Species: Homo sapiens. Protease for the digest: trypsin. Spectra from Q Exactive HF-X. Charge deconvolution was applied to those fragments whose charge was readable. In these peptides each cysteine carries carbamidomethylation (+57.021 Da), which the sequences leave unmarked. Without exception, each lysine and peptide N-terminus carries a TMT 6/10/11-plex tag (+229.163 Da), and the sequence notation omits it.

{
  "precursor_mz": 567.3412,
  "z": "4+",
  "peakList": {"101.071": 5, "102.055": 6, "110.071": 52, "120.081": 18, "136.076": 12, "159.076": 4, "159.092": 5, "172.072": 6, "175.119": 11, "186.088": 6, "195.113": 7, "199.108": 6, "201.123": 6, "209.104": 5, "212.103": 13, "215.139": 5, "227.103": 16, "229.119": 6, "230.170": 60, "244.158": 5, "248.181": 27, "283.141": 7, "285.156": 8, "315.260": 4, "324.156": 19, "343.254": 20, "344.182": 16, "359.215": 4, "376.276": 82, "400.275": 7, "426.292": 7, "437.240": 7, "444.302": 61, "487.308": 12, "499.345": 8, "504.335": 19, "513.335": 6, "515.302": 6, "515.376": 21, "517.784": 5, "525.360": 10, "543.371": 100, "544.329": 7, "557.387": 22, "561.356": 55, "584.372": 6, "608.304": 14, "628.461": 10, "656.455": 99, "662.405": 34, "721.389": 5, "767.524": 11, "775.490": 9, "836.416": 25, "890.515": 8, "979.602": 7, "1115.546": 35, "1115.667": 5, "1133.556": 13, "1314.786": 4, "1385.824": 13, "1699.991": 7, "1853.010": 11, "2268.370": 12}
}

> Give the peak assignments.
101.071 = Q immonium; 102.055 = E immonium; 159.076 = internal-TG; 172.072 = internal-GN; 186.088 = internal-GQ; 195.113 = internal-PP; 199.108 = internal-PE-CO; 201.123 = internal-TV; 215.139 = internal-LT; 227.103 = internal-PE; 229.119 = internal-LD; 230.170 = cleaved tag; 244.158 = y2-NH3++; 285.156 = internal-LGN; 315.260 = a1+; 324.156 = internal-PPE; 343.254 = b1+; 376.276 = y1+; 426.292 = b2-H2O+; 437.240 = internal-LPPE; 444.302 = b2+; 487.308 = y2-NH3+; 504.335 = y2+; 515.376 = a3+; 525.360 = b3-H2O+; 543.371 = b3+; 544.329 = y3-NH3+; 561.356 = y3+; 608.304 = internal-PPELGN; 628.461 = a4+; 656.455 = b4+; 662.405 = y4+; 775.490 = y5+; 890.515 = y6+; 979.602 = b7+

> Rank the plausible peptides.
LTVLPPELGNLDLTGQK, 99%

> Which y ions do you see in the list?
y1, y2, y3, y4, y5 and y6.

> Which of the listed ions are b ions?
b1, b2, b3, b4 and b7.